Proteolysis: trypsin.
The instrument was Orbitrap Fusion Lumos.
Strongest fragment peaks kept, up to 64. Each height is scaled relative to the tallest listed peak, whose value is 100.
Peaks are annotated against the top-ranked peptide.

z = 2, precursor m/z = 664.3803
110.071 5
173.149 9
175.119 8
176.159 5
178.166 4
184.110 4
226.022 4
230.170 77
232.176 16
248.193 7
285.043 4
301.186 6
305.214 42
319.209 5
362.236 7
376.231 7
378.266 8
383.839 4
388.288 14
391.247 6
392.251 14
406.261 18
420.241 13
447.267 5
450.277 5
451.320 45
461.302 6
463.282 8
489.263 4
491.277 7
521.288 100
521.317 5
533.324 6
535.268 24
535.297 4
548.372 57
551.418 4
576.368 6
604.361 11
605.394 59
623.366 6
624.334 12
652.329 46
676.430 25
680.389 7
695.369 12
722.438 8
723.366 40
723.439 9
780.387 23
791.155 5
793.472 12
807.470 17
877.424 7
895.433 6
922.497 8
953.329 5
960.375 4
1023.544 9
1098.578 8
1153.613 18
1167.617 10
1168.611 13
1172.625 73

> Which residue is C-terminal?
The residue is lysine (K).

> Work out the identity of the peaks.
451.320 -> y1 +K(+304.21); 548.372 -> y2 +P; 605.394 -> y3 +G; 676.430 -> y4 +A; 807.470 -> y5 +M; 922.497 -> y6 +D; 406.261 -> b1 +(+304.21)-T; 521.288 -> b2 +D; 652.329 -> b3 +M; 723.366 -> b4 +A; 780.387 -> b5 +G; 378.266 -> a1; 624.334 -> a3; 695.369 -> a4; 305.214 -> cleaved tag

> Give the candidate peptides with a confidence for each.
- (+304.21)-TDMAGPK(+304.21) - 99%

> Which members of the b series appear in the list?
b1, b2, b3, b4 and b5.